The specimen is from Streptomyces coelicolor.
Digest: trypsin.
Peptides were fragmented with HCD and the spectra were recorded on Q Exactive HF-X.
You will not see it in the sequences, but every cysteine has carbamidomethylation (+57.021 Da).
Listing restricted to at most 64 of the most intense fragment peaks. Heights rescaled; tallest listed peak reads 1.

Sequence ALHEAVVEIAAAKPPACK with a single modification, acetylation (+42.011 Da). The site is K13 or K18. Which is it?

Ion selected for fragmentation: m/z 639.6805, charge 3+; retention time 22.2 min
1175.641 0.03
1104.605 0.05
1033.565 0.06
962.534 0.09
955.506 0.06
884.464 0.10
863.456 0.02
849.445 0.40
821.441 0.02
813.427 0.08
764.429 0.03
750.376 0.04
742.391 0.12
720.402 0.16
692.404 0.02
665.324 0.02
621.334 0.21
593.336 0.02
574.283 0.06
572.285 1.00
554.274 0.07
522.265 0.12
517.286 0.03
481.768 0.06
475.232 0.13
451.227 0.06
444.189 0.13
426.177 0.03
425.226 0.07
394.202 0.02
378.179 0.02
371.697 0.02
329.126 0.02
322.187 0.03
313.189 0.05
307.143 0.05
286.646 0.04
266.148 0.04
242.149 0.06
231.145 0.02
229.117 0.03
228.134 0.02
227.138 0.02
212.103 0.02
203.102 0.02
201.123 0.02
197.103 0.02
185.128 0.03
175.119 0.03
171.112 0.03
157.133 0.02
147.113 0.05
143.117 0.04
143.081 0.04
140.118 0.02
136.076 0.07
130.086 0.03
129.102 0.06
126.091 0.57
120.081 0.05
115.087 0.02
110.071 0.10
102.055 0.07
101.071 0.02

A modification at K13 accounts for y2 at 307.143, y4 at 475.232 and y5 at 572.285, whereas one at K18 does not. The location is K13: ALHEAVVEIAAAK(+42.01)PPACK.

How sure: high, 99%
Fragment annotation: y1 147.113 | y2 307.143 | y3 378.179 | y4 475.232 | y5 572.285 | y5^2 286.646 | y6 742.391 | y6^2 371.697 | y7 813.427 | y8 884.464 | y9 955.506 | b2 185.128 | b3 322.187 | b4 451.227 | b5 522.265 | b6 621.334 | b7 720.402 | b8 849.445 | b8^2 425.226 | b9 962.534 | b9^2 481.768 | b10 1033.565 | b10^2 517.286 | b11 1104.605 | b12 1175.641 | y1-H2O 129.102 | y1-NH3 130.086 | a2 157.133 | a6 593.336 | a7 692.404 | internal AA-CO 115.087 | internal AA 143.081 | internal AV 171.112 | internal VE-CO 201.123 | internal VE 229.117 | internal AK(+42.01) 242.149 | internal PPA 266.148 | internal AAK(+42.01) 313.189 | internal PAC 329.126 | internal PPAC 426.177 | Imm-E 102.055 | Imm-H 110.071 | Imm-K(ac)-NH3 126.091 | Imm-K(ac) 143.117